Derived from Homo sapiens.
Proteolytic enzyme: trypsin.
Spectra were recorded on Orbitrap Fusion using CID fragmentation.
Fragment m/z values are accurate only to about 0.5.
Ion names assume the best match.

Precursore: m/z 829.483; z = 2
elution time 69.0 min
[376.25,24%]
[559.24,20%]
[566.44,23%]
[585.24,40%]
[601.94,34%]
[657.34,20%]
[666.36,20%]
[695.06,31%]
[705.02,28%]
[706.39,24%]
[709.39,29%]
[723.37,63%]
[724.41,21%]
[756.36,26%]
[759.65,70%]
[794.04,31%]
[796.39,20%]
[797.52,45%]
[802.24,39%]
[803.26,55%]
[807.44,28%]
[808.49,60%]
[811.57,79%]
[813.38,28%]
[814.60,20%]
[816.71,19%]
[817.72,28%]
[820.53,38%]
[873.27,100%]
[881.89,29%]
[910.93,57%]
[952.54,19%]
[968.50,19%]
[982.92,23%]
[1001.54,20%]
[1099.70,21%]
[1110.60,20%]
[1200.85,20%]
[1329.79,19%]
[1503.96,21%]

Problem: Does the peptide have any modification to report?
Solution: Affirmative: a TMT 6/10/11-plex tag on the N-terminus, acetylation on K9 and a TMT 6/10/11-plex tag on K10.

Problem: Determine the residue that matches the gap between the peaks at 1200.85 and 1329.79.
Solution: A difference of 128.94 is observed; it matches glutamate (E), residue mass 129.04.

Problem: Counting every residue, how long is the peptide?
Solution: 10 residues in total.

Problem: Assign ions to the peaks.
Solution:
m/z 808.49: y4
m/z 820.53: p-H2O++
m/z 709.39: y3
m/z 706.39: b4
m/z 376.25: y1
m/z 1099.70: y7
m/z 1200.85: y8
m/z 559.24: b3
m/z 1329.79: y9
m/z 952.54: y6

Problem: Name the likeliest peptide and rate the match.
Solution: [TMT6plex]-VETFSGVYK[Acetyl]K[TMT6plex]
Est. probability: 99%

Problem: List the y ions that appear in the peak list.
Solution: y1, y3, y4, y6, y7, y8 and y9.